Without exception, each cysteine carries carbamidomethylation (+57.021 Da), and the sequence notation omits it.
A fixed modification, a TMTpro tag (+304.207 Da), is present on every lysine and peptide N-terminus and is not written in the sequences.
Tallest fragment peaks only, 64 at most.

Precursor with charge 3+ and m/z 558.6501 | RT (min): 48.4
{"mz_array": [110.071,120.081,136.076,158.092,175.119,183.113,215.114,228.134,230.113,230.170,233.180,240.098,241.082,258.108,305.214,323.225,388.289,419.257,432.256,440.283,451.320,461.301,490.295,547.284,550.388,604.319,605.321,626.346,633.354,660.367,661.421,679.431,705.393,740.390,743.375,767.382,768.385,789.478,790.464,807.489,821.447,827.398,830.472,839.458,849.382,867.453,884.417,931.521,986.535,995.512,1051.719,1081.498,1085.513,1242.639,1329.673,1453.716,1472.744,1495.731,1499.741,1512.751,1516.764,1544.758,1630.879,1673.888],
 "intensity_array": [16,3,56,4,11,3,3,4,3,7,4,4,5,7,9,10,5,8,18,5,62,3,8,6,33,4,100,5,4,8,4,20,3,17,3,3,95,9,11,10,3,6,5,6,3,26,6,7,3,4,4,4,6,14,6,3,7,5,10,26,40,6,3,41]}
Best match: NADYVQEVK
Certainty: high, 99%
Modifications: only the fixed ones; Formula: C62[13C]14H122N14[15N]4O23; Bond coverage: 8 of 8; Protein match: Vesicle amine transport 1-like (Vat1l, M0R3N4); Observed mass: 1672.928 Da; Stretches of unproven order: none
Annotated peaks: 451.32 is y1 +K | 550.39 is y2 +V | 679.43 is y3 +E | 807.49 is y4 +Q | 419.26 is b1 +N | 490.30 is b2 +A | 605.32 is b3 +D | 768.39 is b4 +Y | 867.45 is b5 +V | 995.51 is b6 +Q | 661.42 is y3-H2O | 789.48 is y4-H2O | 790.46 is y4-NH3 | 740.39 is a4 | 839.46 is a5 | 228.13 is int(VQ) | 230.11 is int(QE-CO) | 240.10 is int(QE-H2O) | 258.11 is int(QE) | 136.08 is immonium Y | 305.21 is cleaved tag

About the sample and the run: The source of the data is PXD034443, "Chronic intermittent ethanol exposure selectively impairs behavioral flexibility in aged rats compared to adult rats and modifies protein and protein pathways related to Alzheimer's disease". The sample material stems from Rattus norvegicus. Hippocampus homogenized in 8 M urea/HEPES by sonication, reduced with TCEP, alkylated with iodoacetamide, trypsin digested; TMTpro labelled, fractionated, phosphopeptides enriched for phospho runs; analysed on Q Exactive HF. The sample: material: hippocampus; time: aged (70 weeks old at start); tmt mix: ethanol gavage and water gavage rats; fraction: 20. Proteins were digested with trypsin. The experiment used Q Exactive HF as its mass spectrometer.